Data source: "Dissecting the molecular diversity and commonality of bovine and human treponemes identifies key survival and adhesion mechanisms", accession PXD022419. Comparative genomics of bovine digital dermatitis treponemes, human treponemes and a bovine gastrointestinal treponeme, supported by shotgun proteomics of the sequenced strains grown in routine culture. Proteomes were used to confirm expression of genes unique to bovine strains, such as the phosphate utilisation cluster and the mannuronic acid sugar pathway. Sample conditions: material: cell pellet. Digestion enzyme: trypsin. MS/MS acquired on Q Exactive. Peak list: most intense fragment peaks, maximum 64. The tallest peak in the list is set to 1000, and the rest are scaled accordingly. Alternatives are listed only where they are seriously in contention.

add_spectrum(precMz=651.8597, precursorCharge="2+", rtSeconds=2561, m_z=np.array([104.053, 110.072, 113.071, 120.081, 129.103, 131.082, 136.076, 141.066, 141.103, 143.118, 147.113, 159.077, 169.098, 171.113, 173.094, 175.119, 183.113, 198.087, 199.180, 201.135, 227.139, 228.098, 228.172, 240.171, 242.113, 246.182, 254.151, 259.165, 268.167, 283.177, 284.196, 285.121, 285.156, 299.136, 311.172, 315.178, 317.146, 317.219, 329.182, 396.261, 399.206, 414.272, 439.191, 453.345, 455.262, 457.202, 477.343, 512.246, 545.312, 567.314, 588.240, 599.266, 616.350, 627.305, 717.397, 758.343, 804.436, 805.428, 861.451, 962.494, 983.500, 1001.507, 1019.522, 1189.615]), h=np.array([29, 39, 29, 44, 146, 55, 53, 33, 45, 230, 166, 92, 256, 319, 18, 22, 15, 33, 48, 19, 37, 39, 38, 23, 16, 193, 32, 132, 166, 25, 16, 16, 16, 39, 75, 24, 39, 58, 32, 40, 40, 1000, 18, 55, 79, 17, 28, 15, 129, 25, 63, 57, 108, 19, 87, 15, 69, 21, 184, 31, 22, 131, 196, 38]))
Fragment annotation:
147.113 y1 +K
246.182 y2 +V
317.219 y3 +A
414.272 y4 +P
545.312 y5 +M
616.350 y6 +A
717.397 y7 +T
804.436 y8 +S
861.451 y9 +G
962.494 y10 +T
1019.522 y11 +G
1189.615 y13 +GL
171.113 b2 +IG
284.196 b3 +L
129.103 y1-18
228.172 y2-18
396.261 y4-18
1001.507 y11-18
143.118 a2
131.082 GT-28 internal
141.066 GT-18 internal
141.103 PA-28 internal
159.077 GT internal
169.098 PA internal
173.094 TA internal
268.167 PAV internal
317.146 GSTA internal
329.182 GLGT internal
399.206 MPAV internal
104.053 imm. M
Match: IGLGTGSTAMPAVK (confidence 99%)
Chemical formula: C56H99N15O18S
Theoretical neutral mass: 1301.7013 Da
Error: +2.7 ppm
Matched intensity: 77%
Bond coverage: 13 of 13
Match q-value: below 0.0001
Measured neutral mass: 1301.705 Da
Residues whose order the peaks leave open: none